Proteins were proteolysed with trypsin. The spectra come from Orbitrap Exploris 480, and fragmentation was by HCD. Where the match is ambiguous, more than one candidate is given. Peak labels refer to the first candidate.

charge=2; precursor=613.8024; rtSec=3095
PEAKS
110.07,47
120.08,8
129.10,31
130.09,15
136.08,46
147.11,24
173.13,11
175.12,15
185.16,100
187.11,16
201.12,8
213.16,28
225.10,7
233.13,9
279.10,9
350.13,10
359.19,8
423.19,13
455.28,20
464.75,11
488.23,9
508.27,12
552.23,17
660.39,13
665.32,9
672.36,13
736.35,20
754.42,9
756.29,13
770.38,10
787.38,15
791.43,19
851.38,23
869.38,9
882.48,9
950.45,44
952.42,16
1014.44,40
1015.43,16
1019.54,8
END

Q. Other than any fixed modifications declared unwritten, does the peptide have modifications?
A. Yes, report oxidation on M8.

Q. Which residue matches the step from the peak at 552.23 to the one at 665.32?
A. Gap 113.09: leucine or isoleucine (L/I), residue mass 113.08.

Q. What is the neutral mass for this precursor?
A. With 1.00728 as the proton mass, (m/z − 1.00728) × 2 = 1225.590 Da.

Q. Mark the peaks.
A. 129.10 [y1-H2O], 130.09 [y1-NH3], 136.08 [imm. Y], 147.11 [y1], 185.16 [a2], 213.16 [b2], 279.10 [int. YD], 350.13 [int. YDA], 359.19 [y3-CH4SO], 423.19 [y3], 488.23 [y4-CH4SO], 552.23 [y4], 665.32 [y5], 672.36 [y6-CH4SO], 736.35 [y6], 787.38 [y7-CH4SO], 851.38 [y7], 950.45 [y8-CH4SO], 1014.44 [y8]

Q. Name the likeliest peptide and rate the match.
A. VIYDAIEM[Oxidation]EK, confident, 99%

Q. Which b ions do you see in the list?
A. b2.

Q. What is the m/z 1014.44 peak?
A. The ion y8 gives the peak at m/z 1014.44; it corresponds to the last 8 residues (YDAIEMEK), charge 1+.

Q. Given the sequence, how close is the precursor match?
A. Calculated m/z 613.8023 implies an error of +0.2 ppm.

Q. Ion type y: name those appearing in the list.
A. y1, y3, y4, y5, y6, y7 and y8.